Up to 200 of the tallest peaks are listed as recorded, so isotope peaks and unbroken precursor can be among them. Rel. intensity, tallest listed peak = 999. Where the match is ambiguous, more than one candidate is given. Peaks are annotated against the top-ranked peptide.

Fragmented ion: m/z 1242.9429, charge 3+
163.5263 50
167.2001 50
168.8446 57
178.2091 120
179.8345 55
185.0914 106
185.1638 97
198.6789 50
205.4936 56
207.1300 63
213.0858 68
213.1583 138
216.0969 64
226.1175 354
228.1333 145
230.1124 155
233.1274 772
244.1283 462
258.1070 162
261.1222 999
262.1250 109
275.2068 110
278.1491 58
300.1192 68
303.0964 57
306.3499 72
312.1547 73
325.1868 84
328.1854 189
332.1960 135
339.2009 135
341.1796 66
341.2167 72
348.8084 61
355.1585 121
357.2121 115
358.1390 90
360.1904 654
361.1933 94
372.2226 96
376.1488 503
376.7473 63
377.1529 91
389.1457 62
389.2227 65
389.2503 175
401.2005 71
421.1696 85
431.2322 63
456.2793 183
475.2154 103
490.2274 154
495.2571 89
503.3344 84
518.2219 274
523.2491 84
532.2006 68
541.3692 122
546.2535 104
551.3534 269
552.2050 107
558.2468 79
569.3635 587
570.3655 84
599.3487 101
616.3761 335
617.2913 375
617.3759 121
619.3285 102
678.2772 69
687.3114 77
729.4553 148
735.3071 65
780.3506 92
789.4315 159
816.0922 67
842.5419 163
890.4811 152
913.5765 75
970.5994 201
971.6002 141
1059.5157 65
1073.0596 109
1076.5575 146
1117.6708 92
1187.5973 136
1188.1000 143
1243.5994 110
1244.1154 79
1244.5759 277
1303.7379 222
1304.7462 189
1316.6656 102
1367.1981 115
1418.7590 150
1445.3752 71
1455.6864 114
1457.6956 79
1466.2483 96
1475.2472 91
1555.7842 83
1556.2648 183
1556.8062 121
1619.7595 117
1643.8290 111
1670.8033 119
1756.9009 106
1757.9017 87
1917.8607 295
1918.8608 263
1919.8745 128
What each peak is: y2 +KK (275.2068), y3 +N (389.2503), y5 +NL (616.3761), y6 +I (729.4553), y7 +L (842.5419), y8 +A (913.5765), y9 +G (970.5994), y10 +F (1117.6708), y11 +W (1303.7379), y12 +D (1418.7590), y15 +NSH (1756.9009), y19++ (1073.0596), y21++ +TQ (1187.5973), y28++ (1555.7842), b3 +AAD (258.1070), b4 +P (355.1585), b5 +Y (518.2219), b6 +V (617.2913), b7 +Y (780.3506), y3-NH3 (372.2226), y5-NH3 (599.3487), a3 (230.1124), a5 (490.2274), int(LIN) (341.2167), int(PYV) (360.1904), int(DPY) (376.1488), int(DPYV) (475.2154), int(PYVY) (523.2491), int(PYV) isotope (361.1933), int(DPY) isotope (377.1529), y5 isotope (617.3759), y9 isotope (971.6002), y21++ isotope (1188.1000), y11 isotope (1304.7462), y15 isotope (1757.9017)
Putative peptide: AADPYVYNTTSGITQTSSINSHDWFGALINLNKK
Confidence in the match: very high
Molecular formula: C166H252N44O54; Mass error: -6.9 ppm; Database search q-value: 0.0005; Cleavage: one end was not made by the enzyme

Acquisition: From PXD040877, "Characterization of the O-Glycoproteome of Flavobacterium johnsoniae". Source organism: Flavobacterium johnsoniae UW101. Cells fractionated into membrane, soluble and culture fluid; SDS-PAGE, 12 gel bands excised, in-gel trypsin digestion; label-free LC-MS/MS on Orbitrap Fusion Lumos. Conditions of this sample: strain: UW101; material: soluble fraction; extract: SDS-PAGE gel bands, trypsin digest. The protein sample was treated with trypsin for digestion. The mass spectrometer used for acquisition was Orbitrap Fusion Lumos.